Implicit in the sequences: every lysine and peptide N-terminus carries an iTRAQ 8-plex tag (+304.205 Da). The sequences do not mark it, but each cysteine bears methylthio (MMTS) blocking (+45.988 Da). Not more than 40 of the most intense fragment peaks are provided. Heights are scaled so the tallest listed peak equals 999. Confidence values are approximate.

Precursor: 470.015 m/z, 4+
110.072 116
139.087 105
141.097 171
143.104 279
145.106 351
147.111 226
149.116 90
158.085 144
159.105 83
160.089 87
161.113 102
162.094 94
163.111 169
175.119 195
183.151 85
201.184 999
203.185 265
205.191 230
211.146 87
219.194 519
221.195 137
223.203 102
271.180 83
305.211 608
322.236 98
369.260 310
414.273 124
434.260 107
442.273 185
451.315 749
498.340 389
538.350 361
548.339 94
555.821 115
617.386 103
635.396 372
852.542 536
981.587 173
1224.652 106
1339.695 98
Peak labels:
cleaved tag 305.211
b1++ 369.260
y1 451.315
y2 538.350
b4++ 555.821
b2 852.542
b3 981.587
b5 1224.652
b6 1339.695
Assignment: KDEENDSK
Assignment confidence: 0.99
Elemental formula: C58[13C]21H133N20[15N]3O28; Calculated monoisotopic mass: 1876.0306 Da; Explained intensity: 33%; Cleavages seen: 7 of 7; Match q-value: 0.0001; Taxon: Homo sapiens; Order taken from the database: none

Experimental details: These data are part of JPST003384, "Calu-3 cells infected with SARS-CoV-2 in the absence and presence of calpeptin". Sample from Homo sapiens. Sample conditions: strain: Calu-3; material: cells. Enzyme: trypsin. The peptides were measured on TripleTOF 5600.